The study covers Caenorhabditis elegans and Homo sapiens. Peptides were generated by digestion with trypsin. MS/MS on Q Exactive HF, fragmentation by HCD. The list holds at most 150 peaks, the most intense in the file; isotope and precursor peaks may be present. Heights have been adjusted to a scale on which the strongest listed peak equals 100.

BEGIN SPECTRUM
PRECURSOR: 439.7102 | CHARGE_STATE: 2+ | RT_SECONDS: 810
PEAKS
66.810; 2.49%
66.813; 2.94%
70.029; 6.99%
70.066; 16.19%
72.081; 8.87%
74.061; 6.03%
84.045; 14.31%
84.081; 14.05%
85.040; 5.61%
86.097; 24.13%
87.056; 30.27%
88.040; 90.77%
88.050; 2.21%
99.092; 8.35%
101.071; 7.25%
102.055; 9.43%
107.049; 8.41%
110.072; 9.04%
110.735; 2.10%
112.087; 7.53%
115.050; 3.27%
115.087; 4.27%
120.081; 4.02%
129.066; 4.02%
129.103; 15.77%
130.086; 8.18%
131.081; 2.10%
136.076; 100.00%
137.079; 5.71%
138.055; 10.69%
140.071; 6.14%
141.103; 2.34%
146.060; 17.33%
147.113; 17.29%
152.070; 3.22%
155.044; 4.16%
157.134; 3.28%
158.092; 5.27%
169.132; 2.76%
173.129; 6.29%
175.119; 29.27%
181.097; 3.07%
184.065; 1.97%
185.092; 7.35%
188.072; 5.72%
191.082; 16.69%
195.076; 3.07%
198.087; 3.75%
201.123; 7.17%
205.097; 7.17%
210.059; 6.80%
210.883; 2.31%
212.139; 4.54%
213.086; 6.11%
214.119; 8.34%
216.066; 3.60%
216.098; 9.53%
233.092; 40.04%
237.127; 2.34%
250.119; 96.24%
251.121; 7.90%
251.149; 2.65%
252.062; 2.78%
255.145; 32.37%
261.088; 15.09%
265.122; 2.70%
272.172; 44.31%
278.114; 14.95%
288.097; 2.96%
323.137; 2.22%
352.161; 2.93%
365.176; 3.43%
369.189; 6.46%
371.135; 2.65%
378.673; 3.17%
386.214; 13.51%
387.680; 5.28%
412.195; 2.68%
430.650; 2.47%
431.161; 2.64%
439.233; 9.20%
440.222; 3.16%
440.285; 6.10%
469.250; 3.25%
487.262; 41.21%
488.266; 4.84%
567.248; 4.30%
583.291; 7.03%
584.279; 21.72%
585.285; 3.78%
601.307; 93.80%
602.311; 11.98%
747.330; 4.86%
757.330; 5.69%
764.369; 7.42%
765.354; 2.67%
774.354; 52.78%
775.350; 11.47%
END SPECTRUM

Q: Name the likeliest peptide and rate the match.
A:
* NYNTNPR, probability 99%

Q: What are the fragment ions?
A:
Imm-P	70.066
Imm-T	74.061
a1	87.056
Imm-R-NH3	112.087
Imm-Y	136.076
Imm-Y isotope	137.079
y1-NH3	158.092
y1	175.119
int. NT-H2O	198.087
int. NT	216.098
a2	250.119
a2 isotope	251.121
y2-NH3	255.145
b2-NH3	261.088
y2	272.172
b2	278.114
y3-NH3	369.189
y3	386.214
y4-H2O	469.250
y4	487.262
y4 isotope	488.266
y5-H2O	583.291
y5-NH3	584.279
y5-NH3 isotope	585.285
y5	601.307
y5 isotope	602.311
y6	764.369

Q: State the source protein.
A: V-type proton ATPase subunit B 1 (vha-12, Q19626, Caenorhabditis elegans), residues 20 to 26.